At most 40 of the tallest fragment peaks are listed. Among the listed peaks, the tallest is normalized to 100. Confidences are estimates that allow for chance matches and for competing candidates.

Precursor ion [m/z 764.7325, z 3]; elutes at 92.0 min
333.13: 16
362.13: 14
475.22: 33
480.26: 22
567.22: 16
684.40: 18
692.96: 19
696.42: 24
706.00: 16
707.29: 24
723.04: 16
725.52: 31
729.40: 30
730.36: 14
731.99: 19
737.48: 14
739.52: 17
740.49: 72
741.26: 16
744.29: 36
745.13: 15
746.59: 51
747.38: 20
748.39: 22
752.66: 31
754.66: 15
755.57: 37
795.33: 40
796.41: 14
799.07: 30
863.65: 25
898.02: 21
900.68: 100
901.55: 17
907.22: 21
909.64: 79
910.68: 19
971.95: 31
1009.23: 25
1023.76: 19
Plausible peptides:
#1 VFDLPAPNTASVATLVESFGTR | 90%
PTMs: none
Chemical formula: C103H162N26O33
Theoretical neutral mass: 2291.1798 Da
Cleavages seen: 10 of 21
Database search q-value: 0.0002
Observed mass: 2291.176 Da
Stretches of unproven order: V1-F2, P5-T14, T21-R22
Explained peaks: 909.64 y18 2+; 740.49 b7 or b15-H2O 2+; 795.33 y7; 475.22 b4; 799.07 b16 2+; 1009.23 b20 2+; 863.65 b17 2+; 696.42 y6; 480.26 y4; 907.22 b18 2+; 898.02 b18-H2O 2+; 1023.76 y20 2+; 692.96 b14 2+; 567.22 y5; 333.13 y3; 362.13 b3; 796.41 y7 isotope

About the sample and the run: Digest: trypsin. Peptides were fragmented with CID. The fragment scans are low resolution (about ±0.5 m/z).